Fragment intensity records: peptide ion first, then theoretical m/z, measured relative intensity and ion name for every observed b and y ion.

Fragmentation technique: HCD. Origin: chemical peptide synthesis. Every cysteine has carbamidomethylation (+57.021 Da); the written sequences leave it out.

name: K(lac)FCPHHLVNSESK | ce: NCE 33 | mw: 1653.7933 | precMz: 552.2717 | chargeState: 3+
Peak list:
147.113 = 0.447 y1
234.145 = 1.000 y2
525.770 = 0.740 y9++
574.296 = 0.459 y10++
603.298 = 0.314 b9++
663.331 = 0.494 y6
776.415 = 0.519 y7
913.474 = 0.626 y8

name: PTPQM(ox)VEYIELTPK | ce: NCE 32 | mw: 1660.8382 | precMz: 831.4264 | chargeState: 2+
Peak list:
147.113 = 0.100 y1
199.108 = 0.120 b2
244.166 = 1.000 y2
345.213 = 0.220 y3
424.219 = 0.030 b4
458.297 = 0.080 y4
571.254 = 0.030 b5
587.340 = 0.130 y5
670.323 = 0.040 b6
683.850 = 0.040 y11++
732.376 = 0.950 y12++
782.900 = 0.070 y13++
799.365 = 0.060 b7
863.487 = 0.150 y7
962.429 = 0.070 b8
992.530 = 0.250 y8
1075.513 = 0.040 b9
1091.598 = 0.210 y9
1204.555 = 0.040 b10
1238.634 = 0.200 y10
1366.692 = 0.050 y11
1463.745 = 0.060 y12

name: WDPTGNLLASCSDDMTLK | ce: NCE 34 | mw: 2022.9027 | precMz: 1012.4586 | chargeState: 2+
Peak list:
147.113 = 0.215 y1
260.197 = 0.153 y2
302.114 = 0.153 b2
361.245 = 0.163 y3
399.166 = 0.037 b3
492.285 = 0.245 y4
607.312 = 0.211 y5
671.278 = 0.046 b6
722.339 = 0.106 y6
784.362 = 0.083 b7
809.371 = 0.151 y7
861.906 = 0.143 y16++
897.446 = 0.076 b8
969.402 = 0.170 y8
1056.434 = 0.681 y9
1127.471 = 1.000 y10
1240.555 = 0.741 y11
1353.639 = 0.251 y12
1467.682 = 0.098 y13
1524.703 = 0.197 y14
1625.751 = 0.110 y15
1722.804 = 0.065 y16

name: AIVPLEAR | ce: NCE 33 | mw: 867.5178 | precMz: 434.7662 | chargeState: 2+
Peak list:
175.119 = 0.123 y1
185.128 = 0.486 b2
246.156 = 0.216 y2
284.197 = 0.023 b3
293.171 = 0.321 y5++
342.706 = 0.009 y6++
375.199 = 0.117 y3
488.283 = 0.166 y4
585.336 = 1.000 y5
684.404 = 0.220 y6
797.488 = 0.005 y7

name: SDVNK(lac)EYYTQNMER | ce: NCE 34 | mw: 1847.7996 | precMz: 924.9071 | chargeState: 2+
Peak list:
175.119 = 0.347 y1
203.066 = 0.172 b2
302.135 = 0.146 b3
304.162 = 0.083 y2
416.178 = 0.103 b4
435.202 = 0.091 y3
549.245 = 0.198 y4
616.294 = 0.201 b5
677.304 = 0.169 y5
745.336 = 0.045 b6
778.351 = 0.584 y6
908.400 = 0.071 b7
941.415 = 0.732 y7
1104.478 = 1.000 y8
1233.521 = 0.868 y9
1433.637 = 0.235 y10
1547.679 = 0.107 y11

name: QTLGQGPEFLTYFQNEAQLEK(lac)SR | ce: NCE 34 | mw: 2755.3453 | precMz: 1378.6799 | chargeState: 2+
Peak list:
175.119 = 0.553 y1
230.114 = 0.457 b2
262.151 = 0.347 y2
462.267 = 0.667 y3
591.310 = 0.437 y4
704.394 = 0.222 y5
903.489 = 0.499 y7
1032.532 = 0.195 y8
1146.575 = 0.476 y9
1274.634 = 0.434 y10
1421.702 = 1.000 y11
1584.765 = 0.747 y12
1685.813 = 0.580 y13
1798.897 = 0.467 y14

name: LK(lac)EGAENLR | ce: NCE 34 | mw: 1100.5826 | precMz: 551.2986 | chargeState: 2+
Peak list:
175.119 = 0.127 y1
288.203 = 0.020 y2
314.207 = 0.172 b2
402.246 = 0.058 y3
443.250 = 0.036 b3
494.757 = 0.060 y8++
531.289 = 0.044 y4
602.326 = 0.037 y5
659.347 = 0.509 y6
700.351 = 0.109 b6
788.390 = 1.000 y7
814.394 = 0.004 b7
988.506 = 0.139 y8

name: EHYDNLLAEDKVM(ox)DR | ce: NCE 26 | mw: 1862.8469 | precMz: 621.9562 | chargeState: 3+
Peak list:
175.119 = 0.083 y1
267.109 = 0.375 b2
332.676 = 0.083 y5++
390.189 = 0.125 y6++
430.172 = 0.083 b3
437.181 = 0.062 y3
454.711 = 0.062 y7++
490.229 = 0.125 y8++
536.250 = 0.146 y4
546.771 = 0.104 y9++
659.242 = 0.083 b5
660.335 = 0.104 y11++
664.345 = 0.083 y5
717.848 = 0.250 y12++
772.326 = 0.208 b6
779.372 = 0.125 y6
799.380 = 1.000 y13++
885.410 = 0.083 b7
908.414 = 0.125 y7
956.447 = 0.062 b8
979.451 = 0.250 y8
1092.535 = 0.042 y9

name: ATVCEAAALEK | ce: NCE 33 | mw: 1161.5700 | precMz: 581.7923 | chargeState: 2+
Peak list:
147.113 = 0.388 y1
173.092 = 0.297 b2
272.160 = 0.042 b3
276.155 = 0.159 y2
389.239 = 0.164 y3
446.216 = 0.236 y8++
460.277 = 0.168 y4
495.750 = 0.053 y9++
531.314 = 0.171 y5
602.351 = 0.340 y6
731.393 = 0.482 y7
887.429 = 0.475 b9
891.424 = 1.000 y8
990.492 = 0.269 y9
1091.540 = 0.031 y10

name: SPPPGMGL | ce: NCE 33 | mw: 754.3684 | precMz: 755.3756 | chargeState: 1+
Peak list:
185.092 = 0.190 b2
189.123 = 0.020 y2
282.145 = 0.110 b3
320.164 = 0.020 y3
377.185 = 0.010 y4
379.198 = 0.010 b4
436.219 = 0.010 b5
474.238 = 0.240 y5
567.260 = 0.030 b6
571.291 = 1.000 y6
668.344 = 0.180 y7